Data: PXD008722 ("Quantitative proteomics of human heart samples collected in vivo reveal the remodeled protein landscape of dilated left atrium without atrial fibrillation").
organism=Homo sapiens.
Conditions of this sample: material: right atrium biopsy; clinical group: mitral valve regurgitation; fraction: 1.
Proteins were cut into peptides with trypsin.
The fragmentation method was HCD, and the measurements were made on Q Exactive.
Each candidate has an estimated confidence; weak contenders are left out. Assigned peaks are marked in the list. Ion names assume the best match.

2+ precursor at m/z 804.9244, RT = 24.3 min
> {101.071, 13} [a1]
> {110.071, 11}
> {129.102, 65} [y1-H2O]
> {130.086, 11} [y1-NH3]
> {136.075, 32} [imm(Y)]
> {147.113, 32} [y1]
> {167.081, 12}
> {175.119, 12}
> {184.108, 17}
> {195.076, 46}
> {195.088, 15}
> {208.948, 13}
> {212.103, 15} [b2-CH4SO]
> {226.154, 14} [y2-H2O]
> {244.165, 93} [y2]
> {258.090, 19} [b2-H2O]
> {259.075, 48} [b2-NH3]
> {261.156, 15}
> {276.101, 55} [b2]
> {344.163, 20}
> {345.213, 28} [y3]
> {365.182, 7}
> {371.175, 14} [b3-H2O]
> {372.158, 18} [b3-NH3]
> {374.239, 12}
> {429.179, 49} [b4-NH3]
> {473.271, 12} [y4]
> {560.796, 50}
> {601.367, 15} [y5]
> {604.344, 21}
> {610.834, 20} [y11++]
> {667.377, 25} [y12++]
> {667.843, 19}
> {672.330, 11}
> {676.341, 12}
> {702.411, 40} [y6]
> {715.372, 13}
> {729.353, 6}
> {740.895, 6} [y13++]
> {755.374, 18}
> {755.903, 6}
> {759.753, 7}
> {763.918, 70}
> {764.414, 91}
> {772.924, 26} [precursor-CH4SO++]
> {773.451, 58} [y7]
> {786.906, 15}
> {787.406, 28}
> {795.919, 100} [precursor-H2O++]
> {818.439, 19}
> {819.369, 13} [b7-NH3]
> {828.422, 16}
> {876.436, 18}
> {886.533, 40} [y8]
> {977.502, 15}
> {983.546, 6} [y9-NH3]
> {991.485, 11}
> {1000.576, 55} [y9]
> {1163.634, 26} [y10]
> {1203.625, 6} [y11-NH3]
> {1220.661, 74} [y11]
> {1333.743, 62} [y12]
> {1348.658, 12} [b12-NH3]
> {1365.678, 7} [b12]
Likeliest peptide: QM[+15.9949]IGYNLATKQTPK - very high
Elemental formula: C70H117N19O22S
Intensity explained: 64%
Cleavages seen: 13 of 13
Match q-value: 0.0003
From protein: Succinate--CoA ligase [GDP-forming] subunit beta, mitochondrial (SUCLG2, Q96I99)
Protein positions: 119-132
Species: Homo sapiens
Observed mass: 1607.834 Da
Order taken from the database: none